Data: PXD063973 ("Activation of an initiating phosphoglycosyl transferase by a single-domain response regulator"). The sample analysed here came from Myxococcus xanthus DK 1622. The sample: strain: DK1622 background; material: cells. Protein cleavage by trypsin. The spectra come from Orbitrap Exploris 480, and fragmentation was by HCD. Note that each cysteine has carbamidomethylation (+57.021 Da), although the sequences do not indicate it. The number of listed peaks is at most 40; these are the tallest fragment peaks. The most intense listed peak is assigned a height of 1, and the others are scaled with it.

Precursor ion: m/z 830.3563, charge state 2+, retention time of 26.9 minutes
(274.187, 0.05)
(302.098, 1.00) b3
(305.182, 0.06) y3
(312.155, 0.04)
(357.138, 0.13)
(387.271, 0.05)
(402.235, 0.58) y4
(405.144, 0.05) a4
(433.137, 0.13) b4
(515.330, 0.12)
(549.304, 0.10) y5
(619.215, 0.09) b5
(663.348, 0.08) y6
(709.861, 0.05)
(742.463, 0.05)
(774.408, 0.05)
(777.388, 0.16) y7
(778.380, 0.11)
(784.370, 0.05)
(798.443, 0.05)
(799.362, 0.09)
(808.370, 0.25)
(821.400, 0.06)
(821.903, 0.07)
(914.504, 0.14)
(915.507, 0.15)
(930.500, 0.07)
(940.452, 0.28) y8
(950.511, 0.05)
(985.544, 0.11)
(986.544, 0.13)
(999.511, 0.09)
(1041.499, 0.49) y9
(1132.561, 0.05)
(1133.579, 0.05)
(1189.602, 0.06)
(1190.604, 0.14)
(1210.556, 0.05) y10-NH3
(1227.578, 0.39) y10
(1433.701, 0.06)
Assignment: DEGMWTYNNFPSAK (confidence 99%)
Elemental formula: C74H102N18O24S; Calculated monoisotopic mass: 1658.7035 Da; Precursor error: -3.3 ppm; Intensity explained: 60%; Bond coverage: 9 of 13; Protein match: Dipeptidyl-peptidase (MXAN_3774, Q1D5W7); Position in protein: 36-49; Specificity: one end was not made by the enzyme